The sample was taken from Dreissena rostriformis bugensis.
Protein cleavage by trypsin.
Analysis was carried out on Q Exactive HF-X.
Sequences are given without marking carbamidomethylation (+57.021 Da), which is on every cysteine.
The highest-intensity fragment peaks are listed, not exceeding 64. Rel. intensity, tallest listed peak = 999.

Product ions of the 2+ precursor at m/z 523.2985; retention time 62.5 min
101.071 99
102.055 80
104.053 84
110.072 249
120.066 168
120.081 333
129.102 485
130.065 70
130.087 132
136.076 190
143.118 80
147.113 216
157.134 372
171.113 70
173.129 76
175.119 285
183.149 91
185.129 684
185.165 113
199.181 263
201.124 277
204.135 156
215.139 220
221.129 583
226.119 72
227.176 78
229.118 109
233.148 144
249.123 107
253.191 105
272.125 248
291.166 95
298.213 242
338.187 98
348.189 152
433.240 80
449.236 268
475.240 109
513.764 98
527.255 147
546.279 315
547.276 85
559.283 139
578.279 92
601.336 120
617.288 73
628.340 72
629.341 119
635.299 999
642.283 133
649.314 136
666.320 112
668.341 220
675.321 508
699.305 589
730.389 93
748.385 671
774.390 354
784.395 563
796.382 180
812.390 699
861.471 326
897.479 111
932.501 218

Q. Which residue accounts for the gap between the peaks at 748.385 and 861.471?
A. A residue mass of 113.084, that of leucine or isoleucine (L/I), matches the observed gap of 113.086.

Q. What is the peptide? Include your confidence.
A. {"IAILGESGTGK": "95%"}

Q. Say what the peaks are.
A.
147.113 → y1
204.135 → y2
449.236 → y5
578.279 → y6
635.299 → y7
748.385 → y8
861.471 → y9
932.501 → y10
185.129 → b2
298.213 → b3
129.102 → y1-H2O
130.087 → y1-NH3
617.288 → y7-H2O
157.134 → a2
102.055 → immonium E